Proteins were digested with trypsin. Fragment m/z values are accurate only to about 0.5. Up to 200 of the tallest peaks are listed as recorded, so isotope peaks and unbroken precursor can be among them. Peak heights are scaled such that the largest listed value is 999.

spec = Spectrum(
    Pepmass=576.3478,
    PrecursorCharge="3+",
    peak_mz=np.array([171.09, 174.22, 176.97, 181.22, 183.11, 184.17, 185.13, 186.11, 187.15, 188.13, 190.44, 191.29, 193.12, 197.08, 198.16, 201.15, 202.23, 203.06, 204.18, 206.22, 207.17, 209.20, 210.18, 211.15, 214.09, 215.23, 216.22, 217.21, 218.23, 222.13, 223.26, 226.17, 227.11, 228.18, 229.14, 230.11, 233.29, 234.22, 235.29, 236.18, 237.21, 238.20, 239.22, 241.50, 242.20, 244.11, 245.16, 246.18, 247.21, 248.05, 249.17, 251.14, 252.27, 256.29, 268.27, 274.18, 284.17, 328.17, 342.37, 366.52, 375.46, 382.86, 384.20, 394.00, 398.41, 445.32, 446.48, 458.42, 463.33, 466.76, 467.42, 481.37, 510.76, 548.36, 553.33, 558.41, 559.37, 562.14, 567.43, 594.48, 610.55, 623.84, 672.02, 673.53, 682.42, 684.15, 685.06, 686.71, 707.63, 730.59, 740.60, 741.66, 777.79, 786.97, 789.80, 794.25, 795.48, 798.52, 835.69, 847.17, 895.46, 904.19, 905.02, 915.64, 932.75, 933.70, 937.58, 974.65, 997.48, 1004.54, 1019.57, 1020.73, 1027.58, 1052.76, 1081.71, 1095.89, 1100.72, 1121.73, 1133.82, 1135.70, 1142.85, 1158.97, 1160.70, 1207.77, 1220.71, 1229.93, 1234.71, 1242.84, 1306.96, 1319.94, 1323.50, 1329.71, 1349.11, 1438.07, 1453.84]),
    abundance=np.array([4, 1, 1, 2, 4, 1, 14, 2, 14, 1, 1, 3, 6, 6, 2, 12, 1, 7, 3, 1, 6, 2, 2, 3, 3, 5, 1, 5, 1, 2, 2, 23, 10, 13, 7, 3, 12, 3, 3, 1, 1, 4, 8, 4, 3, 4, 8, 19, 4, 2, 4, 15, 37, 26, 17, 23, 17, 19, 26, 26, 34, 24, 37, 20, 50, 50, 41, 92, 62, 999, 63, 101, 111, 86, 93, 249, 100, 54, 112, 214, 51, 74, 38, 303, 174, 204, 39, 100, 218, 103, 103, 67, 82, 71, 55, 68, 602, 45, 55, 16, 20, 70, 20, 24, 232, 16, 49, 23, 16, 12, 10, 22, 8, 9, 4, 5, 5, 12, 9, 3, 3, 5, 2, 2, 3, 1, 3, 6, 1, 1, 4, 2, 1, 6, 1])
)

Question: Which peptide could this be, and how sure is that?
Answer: K[+8.0142]TSIDELPQLLNVLK[+8.0142]
Match confidence: 0.99
Other contenders: none close

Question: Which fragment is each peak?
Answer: y4 = 481.37, y5 = 594.48, y6 = 707.63, y7 = 835.69, y8 = 932.75, y8²⁺ = 466.76, b5 = 553.33, b6 = 682.42, b7 = 795.48, b7²⁺ = 398.41, b9 = 1020.73, b9²⁺ = 510.76, b10²⁺ = 567.43, b11²⁺ = 623.84, b13²⁺ = 730.59, y4-H2O = 463.33, y8-NH3 = 915.64, b10-H2O²⁺ = 558.41, b12-H2O²⁺ = 672.02, y8 isotope = 933.70

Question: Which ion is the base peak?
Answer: The signal at m/z 466.76 is annotated y8²⁺: the last 8 residues (PQLLNVLK), charge 2+.

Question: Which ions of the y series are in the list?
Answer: y4, y5, y6, y7 and y8.